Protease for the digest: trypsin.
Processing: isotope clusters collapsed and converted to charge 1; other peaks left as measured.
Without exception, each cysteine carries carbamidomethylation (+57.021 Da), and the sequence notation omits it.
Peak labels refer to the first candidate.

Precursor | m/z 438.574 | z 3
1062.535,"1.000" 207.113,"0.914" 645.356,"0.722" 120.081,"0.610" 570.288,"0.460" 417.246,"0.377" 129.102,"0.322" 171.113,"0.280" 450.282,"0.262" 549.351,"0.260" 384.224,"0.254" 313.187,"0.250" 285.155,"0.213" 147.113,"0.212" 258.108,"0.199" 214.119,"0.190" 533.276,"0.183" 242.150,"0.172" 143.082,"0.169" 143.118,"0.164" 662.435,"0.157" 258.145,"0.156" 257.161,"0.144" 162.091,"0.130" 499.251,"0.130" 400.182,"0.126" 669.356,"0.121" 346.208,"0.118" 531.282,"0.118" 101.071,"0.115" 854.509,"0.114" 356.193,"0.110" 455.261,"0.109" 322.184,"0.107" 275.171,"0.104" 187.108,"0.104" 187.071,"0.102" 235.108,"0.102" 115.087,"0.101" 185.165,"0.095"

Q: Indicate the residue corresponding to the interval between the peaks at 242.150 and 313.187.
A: The gap amounts to 71.037; the matching residue is alanine (A) at residue mass 71.037.

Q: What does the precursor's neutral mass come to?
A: Result 1312.700 Da; calc: (m/z − 1.00728) × 3.

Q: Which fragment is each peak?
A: [(101.071, "imm. Q"), (129.102, "y1-H2O"), (143.118, "a2"), (147.113, "y1"), (171.113, "b2"), (214.119, "internal AAA"), (242.150, "b3"), (257.161, "y2-H2O"), (258.108, "internal AAD"), (258.145, "y2-NH3"), (275.171, "y2"), (285.155, "internal AAAA"), (313.187, "b4"), (346.208, "y3"), (384.224, "b5"), (417.246, "y4"), (455.261, "b6"), (570.288, "b7"), (645.356, "y6"), (669.356, "b8")]

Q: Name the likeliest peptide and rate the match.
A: VAAAAADVLDAAQK [99%]

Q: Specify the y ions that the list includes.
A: y1, y2, y3, y4 and y6.

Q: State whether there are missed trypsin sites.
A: It has none.

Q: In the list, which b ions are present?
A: b2, b3, b4, b5, b6, b7 and b8.

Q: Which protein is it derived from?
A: Skin secretory protein xP2 (LOC104231816, A0A1U7X8B6, Nicotiana sylvestris), residues 59 to 72.